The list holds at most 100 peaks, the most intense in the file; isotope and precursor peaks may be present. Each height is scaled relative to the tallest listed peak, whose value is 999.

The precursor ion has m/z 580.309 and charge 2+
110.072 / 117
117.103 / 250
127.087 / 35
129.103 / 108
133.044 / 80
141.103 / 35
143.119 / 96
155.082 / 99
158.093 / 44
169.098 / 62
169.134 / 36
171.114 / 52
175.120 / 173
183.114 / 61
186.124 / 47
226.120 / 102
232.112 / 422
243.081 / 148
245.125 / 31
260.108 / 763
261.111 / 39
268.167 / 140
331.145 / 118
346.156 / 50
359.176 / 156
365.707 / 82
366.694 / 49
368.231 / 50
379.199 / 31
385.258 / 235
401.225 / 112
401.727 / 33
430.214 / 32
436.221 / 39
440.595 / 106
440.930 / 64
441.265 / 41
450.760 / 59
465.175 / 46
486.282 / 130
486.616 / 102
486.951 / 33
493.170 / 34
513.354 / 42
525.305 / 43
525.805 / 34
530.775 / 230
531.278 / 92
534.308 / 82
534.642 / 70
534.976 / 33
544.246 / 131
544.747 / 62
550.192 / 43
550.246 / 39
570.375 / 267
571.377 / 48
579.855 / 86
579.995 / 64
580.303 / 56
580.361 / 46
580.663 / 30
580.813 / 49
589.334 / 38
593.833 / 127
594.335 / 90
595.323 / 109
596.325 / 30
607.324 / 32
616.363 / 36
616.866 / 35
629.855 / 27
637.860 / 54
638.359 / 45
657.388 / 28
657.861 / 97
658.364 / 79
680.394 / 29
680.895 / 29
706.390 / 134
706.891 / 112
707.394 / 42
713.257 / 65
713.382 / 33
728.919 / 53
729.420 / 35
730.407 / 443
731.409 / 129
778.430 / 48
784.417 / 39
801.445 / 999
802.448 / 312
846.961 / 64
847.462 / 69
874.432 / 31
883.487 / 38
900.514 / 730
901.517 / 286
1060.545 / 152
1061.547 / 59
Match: VC(cam)VAC(cam)GKPIR
Confidence: 0.99
Chemical formula: C48H86N16O13S2; Calculated monoisotopic mass: 1158.6002 Da; Bond coverage: 8 of 9; Protein: PDZ and LIM domain protein 5 (PDLIM5, Q96HC4); Location: 504-513; Taxon: Homo sapiens; Measured neutral mass: 1158.603 Da; Order not shown by the fragments: P8-I9
Fragment annotation:
133.04: imm(C(cam))
143.12: internal VA-CO
158.09: y1-NH3
171.11: internal VA
175.12: y1
186.12: internal GK
232.11: a2
260.11: b2
261.11: b2 M+1
331.15: internal C(cam)VA
346.16: internal C(cam)GK
359.18: b3
365.71: y6++
368.23: y3-NH3
385.26: y3
401.23: y7++
401.73: y7++ M+1
430.21: b4
450.76: y8++
513.35: y4
530.78: y9++
531.28: y9++ M+1
570.38: y5
571.38: y5 M+1
713.38: y6-NH3
730.41: y6
731.41: y6 M+1
784.42: y7-NH3
801.45: y7
802.45: y7 M+1
883.49: y8-NH3
900.51: y8
901.52: y8 M+1
1060.55: y9
1061.55: y9 M+1

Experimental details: The biological material was derived from Homo sapiens. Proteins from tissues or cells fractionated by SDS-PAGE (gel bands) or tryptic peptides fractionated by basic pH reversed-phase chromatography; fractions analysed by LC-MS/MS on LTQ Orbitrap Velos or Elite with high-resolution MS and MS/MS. Recorded for this sample: clinical group: histologically normal; time: adult; material: heart; extract: basic reversed-phase peptide fractionation; method: basic reversed-phase fractionation, LTQ Orbitrap Velos; fraction: 14. Acquired with HCD fragmentation.